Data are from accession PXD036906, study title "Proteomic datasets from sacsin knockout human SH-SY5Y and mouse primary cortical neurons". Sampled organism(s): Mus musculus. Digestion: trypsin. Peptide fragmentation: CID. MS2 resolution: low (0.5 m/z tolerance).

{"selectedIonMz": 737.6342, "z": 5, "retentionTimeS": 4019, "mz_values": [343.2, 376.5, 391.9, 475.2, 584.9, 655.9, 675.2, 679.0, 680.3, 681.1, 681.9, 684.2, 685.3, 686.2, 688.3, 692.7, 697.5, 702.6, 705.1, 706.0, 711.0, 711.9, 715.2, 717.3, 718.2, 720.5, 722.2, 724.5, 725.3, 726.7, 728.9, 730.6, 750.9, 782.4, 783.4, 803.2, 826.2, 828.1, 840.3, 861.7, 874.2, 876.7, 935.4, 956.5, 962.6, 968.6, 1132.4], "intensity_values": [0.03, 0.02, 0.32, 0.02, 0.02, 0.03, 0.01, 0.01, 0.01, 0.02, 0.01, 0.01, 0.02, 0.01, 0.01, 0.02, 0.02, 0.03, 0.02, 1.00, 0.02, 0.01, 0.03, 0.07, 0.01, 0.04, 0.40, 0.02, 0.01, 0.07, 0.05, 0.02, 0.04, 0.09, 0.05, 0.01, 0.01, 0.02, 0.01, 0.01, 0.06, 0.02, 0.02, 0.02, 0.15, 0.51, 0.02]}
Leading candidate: (tmt)-K(tmt)LSSAEETAFQTPK(tmt)PSQTPSVPPLVK(tmt)
Confidence in the match: 90%
Other candidates: -
Precursor mass error: +0.7 ppm
Intensity explained: 35%
Bond coverage: 4 of 25
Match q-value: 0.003
Source protein: Nucleoporin NDC1 (Ndc1, Q8VCB1)
Taxon: Mus musculus
Neutral mass: 3683.135 Da
Residues the ladder does not order: K1-P19, S20-V21, P23-L24, V25-K26
Fragment matches:
343.2,y4^2
391.9,y5^2
475.2,y2
685.3,y4
782.4,y5
783.4,y5 M+1
962.6,b21-NH3^3 or b21-H2O^3
968.6,y7